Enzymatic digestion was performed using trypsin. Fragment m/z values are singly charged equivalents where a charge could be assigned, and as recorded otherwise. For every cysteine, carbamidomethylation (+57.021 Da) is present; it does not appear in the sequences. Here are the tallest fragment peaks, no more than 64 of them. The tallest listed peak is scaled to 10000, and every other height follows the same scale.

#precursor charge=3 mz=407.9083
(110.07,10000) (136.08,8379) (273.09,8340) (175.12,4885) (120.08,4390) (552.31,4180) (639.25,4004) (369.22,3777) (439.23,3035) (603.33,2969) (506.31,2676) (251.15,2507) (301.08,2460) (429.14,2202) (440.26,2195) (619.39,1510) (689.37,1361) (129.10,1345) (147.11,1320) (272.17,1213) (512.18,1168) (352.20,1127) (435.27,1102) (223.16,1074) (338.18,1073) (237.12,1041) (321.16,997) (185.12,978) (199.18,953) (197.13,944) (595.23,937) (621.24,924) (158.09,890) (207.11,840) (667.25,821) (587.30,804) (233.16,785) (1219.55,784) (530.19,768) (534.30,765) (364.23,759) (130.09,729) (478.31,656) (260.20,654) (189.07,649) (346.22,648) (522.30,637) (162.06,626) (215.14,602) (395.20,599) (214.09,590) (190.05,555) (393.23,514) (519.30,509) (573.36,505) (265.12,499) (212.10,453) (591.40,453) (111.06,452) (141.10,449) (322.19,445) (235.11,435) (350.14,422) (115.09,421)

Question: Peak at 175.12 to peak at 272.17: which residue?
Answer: Difference 97.05, in line with proline (P) (residue mass 97.05).

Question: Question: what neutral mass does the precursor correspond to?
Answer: The neutral mass is 1220.703 Da, from (m/z − 1.00728) × 3.

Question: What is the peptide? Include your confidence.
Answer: HLLAALYAPPR
Confidence: 99%
Could also be: none

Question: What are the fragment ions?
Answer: 110.07 immonium H, 136.08 immonium Y, 158.09 y1-NH3+, 175.12 y1+, 185.12 y3++, 207.11 YA-CO internal, 223.16 a2+, 235.11 YA internal, 251.15 b2+, 272.17 y2+, 346.22 b3-H2O+, 352.20 y3-NH3+, 364.23 b3+, 369.22 y3+, 435.27 b4+, 440.26 y4+, 478.31 a5+, 506.31 b5+, 591.40 a6+, 603.33 y5+, 619.39 b6+

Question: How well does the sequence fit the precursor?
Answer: Calculation gives m/z 407.9083, hence an error of +0.1 ppm.